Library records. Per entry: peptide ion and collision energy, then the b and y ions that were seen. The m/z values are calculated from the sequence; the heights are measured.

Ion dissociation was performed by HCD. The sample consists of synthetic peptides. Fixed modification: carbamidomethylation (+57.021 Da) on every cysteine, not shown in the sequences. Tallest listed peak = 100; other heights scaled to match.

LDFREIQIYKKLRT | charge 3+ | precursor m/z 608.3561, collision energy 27
MZ=120.066, intensity=18, id=y1
MZ=229.118, intensity=10, id=b2
MZ=259.176, intensity=8, id=y4^2
MZ=276.167, intensity=10, id=y2
MZ=323.224, intensity=19, id=y5^2
MZ=387.711, intensity=6, id=b6^2
MZ=389.251, intensity=33, id=y3
MZ=404.756, intensity=45, id=y6^2
MZ=451.740, intensity=45, id=b7^2
MZ=461.298, intensity=13, id=y7^2
MZ=508.282, intensity=9, id=b8^2
MZ=517.346, intensity=100, id=y4
MZ=525.327, intensity=8, id=y8^2
MZ=581.869, intensity=7, id=y9^2
MZ=645.441, intensity=97, id=y5
MZ=661.330, intensity=16, id=b5
MZ=717.909, intensity=8, id=b11^2
MZ=774.414, intensity=40, id=b6
MZ=797.975, intensity=17, id=y12^2
MZ=808.504, intensity=82, id=y6
MZ=855.489, intensity=21, id=y13^2
MZ=902.473, intensity=72, id=b7
MZ=921.588, intensity=26, id=y7
MZ=1015.557, intensity=50, id=b8
MZ=1178.620, intensity=24, id=b9

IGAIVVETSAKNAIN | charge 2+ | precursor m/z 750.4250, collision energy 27
MZ=133.061, intensity=56, id=y1
MZ=171.113, intensity=18, id=b2
MZ=242.150, intensity=100, id=b3
MZ=246.145, intensity=28, id=y2
MZ=355.234, intensity=65, id=b4
MZ=454.302, intensity=78, id=b5
MZ=553.371, intensity=28, id=b6
MZ=559.320, intensity=20, id=y5
MZ=592.338, intensity=40, id=b12^2
MZ=627.856, intensity=62, id=b13^2
MZ=630.357, intensity=21, id=y6
MZ=682.413, intensity=15, id=b7
MZ=717.389, intensity=31, id=y7
MZ=783.461, intensity=7, id=b8
MZ=818.437, intensity=59, id=y8
MZ=870.493, intensity=6, id=b9
MZ=941.530, intensity=9, id=b10
MZ=947.479, intensity=74, id=y9
MZ=1046.548, intensity=100, id=y10
MZ=1069.625, intensity=7, id=b11
MZ=1145.616, intensity=70, id=y11
MZ=1183.668, intensity=13, id=b12
MZ=1254.705, intensity=74, id=b13
MZ=1367.789, intensity=16, id=b14

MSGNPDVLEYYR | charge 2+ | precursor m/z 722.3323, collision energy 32
MZ=175.119, intensity=6, id=y1
MZ=219.080, intensity=18, id=b2
MZ=276.101, intensity=5, id=b3
MZ=338.182, intensity=5, id=y2
MZ=390.144, intensity=10, id=b4
MZ=487.197, intensity=1, id=b5
MZ=501.246, intensity=14, id=y3
MZ=527.764, intensity=22, id=y8^2
MZ=584.785, intensity=1, id=y9^2
MZ=602.224, intensity=1, id=b6
MZ=630.288, intensity=19, id=y4
MZ=701.292, intensity=1, id=b7
MZ=743.372, intensity=34, id=y5
MZ=842.441, intensity=31, id=y6
MZ=957.468, intensity=17, id=y7
MZ=1054.520, intensity=100, id=y8
MZ=1168.563, intensity=4, id=y9
MZ=1225.585, intensity=15, id=y10
MZ=1312.617, intensity=9, id=y11

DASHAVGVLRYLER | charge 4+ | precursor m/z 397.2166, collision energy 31
MZ=175.119, intensity=27, id=y1
MZ=187.071, intensity=4, id=b2
MZ=368.709, intensity=3, id=y5^2
MZ=411.162, intensity=3, id=b4
MZ=417.246, intensity=3, id=y3
MZ=425.251, intensity=50, id=y6^2
MZ=438.254, intensity=29, id=y11^3
MZ=467.265, intensity=22, id=y12^3
MZ=474.785, intensity=14, id=y7^2
MZ=490.944, intensity=2, id=y13^3
MZ=503.296, intensity=100, id=y8^2
MZ=552.830, intensity=38, id=y9^2
MZ=580.309, intensity=9, id=y4
MZ=588.348, intensity=97, id=y10^2
MZ=638.289, intensity=3, id=b7
MZ=656.878, intensity=7, id=y11^2